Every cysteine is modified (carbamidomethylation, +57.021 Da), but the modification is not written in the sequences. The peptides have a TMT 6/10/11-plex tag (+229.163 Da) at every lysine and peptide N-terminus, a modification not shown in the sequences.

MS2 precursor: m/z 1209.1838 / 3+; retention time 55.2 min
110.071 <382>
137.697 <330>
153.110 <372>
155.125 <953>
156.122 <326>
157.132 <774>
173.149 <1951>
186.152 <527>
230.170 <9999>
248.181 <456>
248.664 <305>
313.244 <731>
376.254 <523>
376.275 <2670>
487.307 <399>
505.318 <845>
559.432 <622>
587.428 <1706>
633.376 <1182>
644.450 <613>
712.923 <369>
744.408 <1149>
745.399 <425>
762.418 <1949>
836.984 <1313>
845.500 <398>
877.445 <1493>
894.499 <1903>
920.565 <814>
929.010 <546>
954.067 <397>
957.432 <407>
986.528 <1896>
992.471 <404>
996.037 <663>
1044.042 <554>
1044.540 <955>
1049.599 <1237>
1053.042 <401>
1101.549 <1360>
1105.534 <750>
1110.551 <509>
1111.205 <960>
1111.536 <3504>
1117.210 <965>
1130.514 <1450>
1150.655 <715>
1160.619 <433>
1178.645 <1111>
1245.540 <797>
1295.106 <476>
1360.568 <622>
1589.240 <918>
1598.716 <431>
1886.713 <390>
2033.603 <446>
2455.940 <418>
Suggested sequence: KGFEEEHKDS(ph)DDDS(ph)S(ph)DDEQEK
ID confidence: near certain, 99%
Next best: n/a
Modified residues: phosphorylation on S10, phosphorylation on S14 and phosphorylation on S15
Monoisotopic mass: 3624.5243 Da
Bond coverage: 13 of 20
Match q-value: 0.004
Source protein: Splicing factor 3B subunit 2 (SF3B2, Q13435)
Residues: 422-442
Species: Homo sapiens
Peaks accounted for: 376.275 y1+, 505.318 y2+, 633.376 y3+, 762.418 y4+, 877.445 y5+, 992.471 y6+, 587.428 b1+, 644.450 b2+, 920.565 b4+, 1049.599 b5+, 1178.645 b6+, 836.984 b8++, 894.499 b9++, 487.307 y2-H2O+, 744.408 y4-H2O+, 745.399 y4-NH3+, 929.010 b10-H3PO4++, 986.528 b11-H3PO4++, 1044.042 b12-H3PO4++, 1101.549 b13-H3PO4++, 559.432 a1+, 1150.655 a6+, 110.071 H immonium, 230.170 cleaved tag, 1044.540 b12-H3PO4++ iso1

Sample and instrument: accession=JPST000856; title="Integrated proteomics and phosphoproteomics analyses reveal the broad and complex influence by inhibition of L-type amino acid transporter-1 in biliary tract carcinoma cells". The sample was obtained from Homo sapiens. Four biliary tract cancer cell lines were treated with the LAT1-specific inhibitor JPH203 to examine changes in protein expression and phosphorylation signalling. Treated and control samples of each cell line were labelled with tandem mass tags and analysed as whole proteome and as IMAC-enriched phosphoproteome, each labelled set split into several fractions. Sample conditions: strain: HuCCT1; material: biliary tract cancer cells; extract: IMAC phosphopeptide enrichment. The proteins were cleaved with trypsin. Instrument | Q Exactive.